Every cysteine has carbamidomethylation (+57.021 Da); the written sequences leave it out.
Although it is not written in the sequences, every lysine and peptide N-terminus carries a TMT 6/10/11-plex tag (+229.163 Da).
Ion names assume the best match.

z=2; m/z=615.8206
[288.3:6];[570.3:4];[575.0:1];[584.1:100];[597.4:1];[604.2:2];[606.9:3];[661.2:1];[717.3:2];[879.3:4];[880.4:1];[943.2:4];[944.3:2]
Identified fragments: 288.3 is y2+ +IR; 570.3 is b4+; 717.3 is b5+ +M(ox); 943.2 is b7+ +PE; 606.9 is p-H2O++
Leading candidate: GPGEM(ox)PEIR, probability 90%
Modified residues: oxidation on M5
Molecular formula: C49[13C]4H88N13[15N]O17S
Calculated monoisotopic mass: 1229.6277 Da
Precursor mass error: -0.9 ppm
Explained intensity: 14%
From protein: Midasin (MDN1, Q9NU22)
Order not fixed by the main ion series: G1-E4, P6-E7, I8-R9

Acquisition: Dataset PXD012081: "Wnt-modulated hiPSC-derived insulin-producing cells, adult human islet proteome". The sample was taken from Homo sapiens. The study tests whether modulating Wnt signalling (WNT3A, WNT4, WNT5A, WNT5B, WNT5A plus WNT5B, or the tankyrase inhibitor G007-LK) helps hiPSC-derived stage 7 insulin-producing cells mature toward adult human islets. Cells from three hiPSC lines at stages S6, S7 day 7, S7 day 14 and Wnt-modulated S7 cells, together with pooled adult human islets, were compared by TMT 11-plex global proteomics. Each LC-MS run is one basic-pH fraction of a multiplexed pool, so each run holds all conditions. Experimental condition: run type: fraction series; material: hiPSC-derived pancreatic endocrine cells and adult pancreatic islets (mixed in TMT pool); extract: basic pH reversed-phase peptide fraction. The proteins underwent trypsin digestion. MS/MS on Orbitrap Fusion, fragmentation by CID. Fragment m/z values are accurate only to about 0.5.